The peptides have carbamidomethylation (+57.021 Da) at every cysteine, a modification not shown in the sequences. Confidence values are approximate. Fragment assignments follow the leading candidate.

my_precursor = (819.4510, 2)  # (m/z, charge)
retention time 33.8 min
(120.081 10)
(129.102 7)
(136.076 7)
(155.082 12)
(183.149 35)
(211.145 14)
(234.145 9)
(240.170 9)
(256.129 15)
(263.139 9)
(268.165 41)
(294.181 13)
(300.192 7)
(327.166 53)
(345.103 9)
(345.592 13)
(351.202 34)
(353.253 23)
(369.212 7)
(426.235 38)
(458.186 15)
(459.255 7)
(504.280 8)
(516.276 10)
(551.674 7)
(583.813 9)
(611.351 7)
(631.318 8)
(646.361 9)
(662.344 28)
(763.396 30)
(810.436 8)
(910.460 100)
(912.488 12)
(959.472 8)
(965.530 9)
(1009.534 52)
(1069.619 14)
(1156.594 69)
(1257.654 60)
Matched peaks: 910.460 is y9; 1156.594 is y11; 1257.654 is y12; 1009.534 is y10; 268.165 is b3; 183.149 is PL-CO internal; 763.396 is y8; 662.344 is y7; 211.145 is PL internal; 155.082 is GP internal; 120.081 is imm. F; 240.170 is a3; 234.145 is y2; 810.436 is prec-H2O^2+; 504.280 is y5; 129.102 is y1-H2O; 369.212 is GPLT internal; 611.351 is b6-H2O
Possible identities:
1) IGPLTFVFTGTGNVSK 99%
Modified residues: none; Chemical formula: C76H120N18O22; Monoisotopic mass: 1636.8825 Da; Source protein: Alpha-aminoadipic semialdehyde synthase, mitochondrial (AASS, Q9UDR5); Protein positions: 214-229; Protein's organism: Homo sapiens; Precursor neutral mass: 1636.887 Da; Residues the ladder does not order: I1-P3, G10-T11, G12-V14, S15-K16

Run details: Species: Homo sapiens. Sample conditions: run type: fraction series; strain: Hep3B; material: cells; health: hepatocellular carcinoma; method: Q Exactive, data-dependent LC-MS/MS; fraction: fraction 23. How were the ions fragmented? By HCD.